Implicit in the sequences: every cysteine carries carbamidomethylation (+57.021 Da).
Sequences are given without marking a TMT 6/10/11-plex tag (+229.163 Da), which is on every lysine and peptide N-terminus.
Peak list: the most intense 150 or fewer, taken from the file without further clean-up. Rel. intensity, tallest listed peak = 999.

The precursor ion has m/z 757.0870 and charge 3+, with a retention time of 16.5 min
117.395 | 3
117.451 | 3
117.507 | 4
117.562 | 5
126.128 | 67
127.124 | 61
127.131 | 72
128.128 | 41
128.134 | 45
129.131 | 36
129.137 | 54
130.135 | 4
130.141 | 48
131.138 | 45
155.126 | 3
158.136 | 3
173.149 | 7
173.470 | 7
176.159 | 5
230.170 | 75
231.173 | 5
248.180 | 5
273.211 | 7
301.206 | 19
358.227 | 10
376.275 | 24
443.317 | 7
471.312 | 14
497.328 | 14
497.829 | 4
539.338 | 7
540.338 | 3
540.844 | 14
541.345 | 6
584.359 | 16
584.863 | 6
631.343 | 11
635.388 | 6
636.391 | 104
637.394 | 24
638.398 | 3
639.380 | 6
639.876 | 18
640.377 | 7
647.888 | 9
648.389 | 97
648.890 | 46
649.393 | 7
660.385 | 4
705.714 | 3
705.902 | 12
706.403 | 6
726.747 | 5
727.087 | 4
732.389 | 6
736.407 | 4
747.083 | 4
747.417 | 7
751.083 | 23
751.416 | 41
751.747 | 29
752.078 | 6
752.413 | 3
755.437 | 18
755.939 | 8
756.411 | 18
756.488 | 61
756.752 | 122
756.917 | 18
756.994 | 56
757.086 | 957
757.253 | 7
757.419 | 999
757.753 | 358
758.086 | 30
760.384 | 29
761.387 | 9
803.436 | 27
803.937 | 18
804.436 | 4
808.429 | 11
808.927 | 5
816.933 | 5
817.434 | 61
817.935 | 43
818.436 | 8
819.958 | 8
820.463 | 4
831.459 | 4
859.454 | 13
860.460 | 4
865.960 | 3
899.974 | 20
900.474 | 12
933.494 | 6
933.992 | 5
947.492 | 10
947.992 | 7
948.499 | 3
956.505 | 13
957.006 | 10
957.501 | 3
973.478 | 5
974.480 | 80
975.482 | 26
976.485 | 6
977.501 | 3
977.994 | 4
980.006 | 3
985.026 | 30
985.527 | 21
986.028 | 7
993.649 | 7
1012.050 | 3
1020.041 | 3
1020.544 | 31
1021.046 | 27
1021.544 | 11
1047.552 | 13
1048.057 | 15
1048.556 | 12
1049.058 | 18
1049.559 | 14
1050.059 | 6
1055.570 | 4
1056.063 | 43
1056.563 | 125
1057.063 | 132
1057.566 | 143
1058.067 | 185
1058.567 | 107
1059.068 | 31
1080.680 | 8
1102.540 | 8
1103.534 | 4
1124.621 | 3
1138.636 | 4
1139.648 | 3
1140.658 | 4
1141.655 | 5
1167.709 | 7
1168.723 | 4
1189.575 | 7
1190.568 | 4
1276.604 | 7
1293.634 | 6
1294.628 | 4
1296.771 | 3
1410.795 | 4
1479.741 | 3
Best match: AGLCEVDQSSKPYK (99%)
Mods: only the fixed ones
Error: -0.0 ppm
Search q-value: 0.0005
From protein: Pru domain-containing protein (CTHT_0057900, G0SCN9)
Species: Chaetomium thermophilum
Order not fixed by the main ion series: none
Identified fragments: tag reporter at 126.128, tag reporter at 127.124, tag reporter at 127.131, tag reporter at 128.128, tag reporter at 128.134, tag reporter at 129.131, tag reporter at 129.137, tag reporter at 130.135, tag reporter at 130.141, tag reporter at 131.138, intact tag at 230.170, intact tag iso1 at 231.173, a1 at 273.211, b1 at 301.206, b2 at 358.227, y1 at 376.275, a3 at 443.317, b3 at 471.312, y4 2+ at 497.328, y4 2+ iso1 at 497.829, y2 at 539.338, y2 iso1 at 540.338, y5 2+ at 540.844, y5 2+ iso1 at 541.345, y6 2+ at 584.359, y6 2+ iso1 at 584.863, b4 at 631.343, y3 at 636.391, y3 iso1 at 637.394, y3 iso2 at 638.398, y7-H2O 2+ at 639.380, y7-NH3 2+ at 639.876, y7-NH3 2+ iso1 at 640.377, y7 2+ at 648.389, y7 2+ iso1 at 648.890, y7 2+ iso2 at 649.393, int. QSSK at 660.385, y8 2+ at 705.902, y8 2+ iso1 at 706.403, a5 at 732.389, precursor-H2O 3+ at 751.083, precursor-NH3 3+ at 751.416, precursor-NH3 3+ iso1 at 751.747, precursor-NH3 3+ iso2 at 752.078, precursor-NH3 3+ iso3 at 752.413, y9 2+ at 755.437, y9 2+ iso1 at 755.939, precursor 3+ at 757.086, precursor 3+ iso1 at 757.419, precursor 3+ iso2 at 757.753, precursor 3+ iso3 at 758.086, b5 at 760.384, b5 iso1 at 761.387, b11-H2O 2+ at 808.429, b11-H2O 2+ iso1 at 808.927, b11 2+ at 817.434, b11 2+ iso1 at 817.935, b11 2+ iso2 at 818.436, y10 2+ at 819.958, y10 2+ iso1 at 820.463, a6 at 831.459, b6 at 859.454, b6 iso1 at 860.460, b12 2+ at 865.960, y11 2+ at 899.974, y11 2+ iso1 at 900.474, b13 2+ at 947.492, b13 2+ iso1 at 947.992, b13 2+ iso2 at 948.499, b7 at 974.480, b7 iso1 at 975.482, b7 iso2 at 976.485, y13 2+ at 985.026, y13 2+ iso1 at 985.527, y13 2+ iso2 at 986.028, y4 at 993.649, y5 at 1080.680, b8 at 1102.540, b8 iso1 at 1103.534, y6 at 1167.709, b9 at 1189.575, b10 at 1276.604, y8 at 1410.795

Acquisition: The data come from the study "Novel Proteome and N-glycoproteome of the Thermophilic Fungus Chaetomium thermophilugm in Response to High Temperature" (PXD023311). Species of origin: Thermochaetoides thermophila. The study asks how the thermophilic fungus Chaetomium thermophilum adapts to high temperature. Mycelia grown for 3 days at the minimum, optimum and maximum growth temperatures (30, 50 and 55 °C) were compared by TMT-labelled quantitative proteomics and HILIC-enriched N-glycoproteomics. Sample conditions: strain: CGMCC 3.17990; material: mycelium; medium: CCM medium; time: 3 days growth; temperature: 30, 50 and 55 °C mixed in one TMT set; fraction: 5. Digestion protease: trypsin. Instrument: Q Exactive Plus; fragmentation: HCD.